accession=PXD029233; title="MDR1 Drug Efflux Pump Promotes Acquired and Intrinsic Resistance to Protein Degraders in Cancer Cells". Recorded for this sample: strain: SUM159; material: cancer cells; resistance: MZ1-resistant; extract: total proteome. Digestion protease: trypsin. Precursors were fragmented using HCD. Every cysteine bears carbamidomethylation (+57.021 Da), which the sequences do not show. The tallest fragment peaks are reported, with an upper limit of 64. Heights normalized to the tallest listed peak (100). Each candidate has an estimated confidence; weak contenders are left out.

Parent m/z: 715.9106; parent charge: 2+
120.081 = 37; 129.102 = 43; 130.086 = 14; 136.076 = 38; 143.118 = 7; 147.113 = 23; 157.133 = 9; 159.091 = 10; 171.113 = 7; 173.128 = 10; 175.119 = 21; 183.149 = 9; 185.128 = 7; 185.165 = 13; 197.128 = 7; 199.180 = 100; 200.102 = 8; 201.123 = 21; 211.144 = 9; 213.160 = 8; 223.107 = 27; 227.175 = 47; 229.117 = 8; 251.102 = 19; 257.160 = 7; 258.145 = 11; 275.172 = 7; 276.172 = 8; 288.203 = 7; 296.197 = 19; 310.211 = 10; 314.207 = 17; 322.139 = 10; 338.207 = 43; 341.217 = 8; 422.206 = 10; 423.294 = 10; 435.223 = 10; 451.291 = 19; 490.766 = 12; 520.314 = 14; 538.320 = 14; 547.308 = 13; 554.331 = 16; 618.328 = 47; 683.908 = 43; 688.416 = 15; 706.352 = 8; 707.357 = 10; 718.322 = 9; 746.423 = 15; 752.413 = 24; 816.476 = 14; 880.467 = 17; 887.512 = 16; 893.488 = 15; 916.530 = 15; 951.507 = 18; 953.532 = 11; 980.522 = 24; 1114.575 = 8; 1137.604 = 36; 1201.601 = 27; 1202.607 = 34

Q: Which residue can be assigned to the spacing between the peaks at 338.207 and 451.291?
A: Measured gap 113.084 versus residue mass 113.084: a match to leucine or isoleucine (L/I).

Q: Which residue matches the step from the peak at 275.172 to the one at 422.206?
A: Spacing 147.034 -> methionine (M) with oxidation, residue mass 147.035.

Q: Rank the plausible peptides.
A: (pyro)-QLLLSFKPVM(ox)QK [0.99]

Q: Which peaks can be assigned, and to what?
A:
Imm-F 120.081
y1-H2O 129.102
y1-NH3 130.086
y1 147.113
a2 197.128
y2-H2O 257.160
y2-NH3 258.145
y2 275.172
a3 310.211
b3 338.207
y3 422.206
a4 423.294
b4 451.291
y8 2+ 490.766
b5-H2O 520.314
b5 538.320
y9 2+ 547.308
y5-CH4SO 554.331
y5 618.328
precursor-CH4SO 2+ 683.908
y6 746.423
y7 893.488
y8-CH4SO 916.530
y8 980.522
Apparently also in the isolation window: IISYAQGFM(ox)LLR (2+, m/z 714.39): y1 175.119, b2 227.175, y2 288.203, b3 314.207, y6 752.413, y7 880.467, y8 951.507, y9 1114.575, y10 1201.601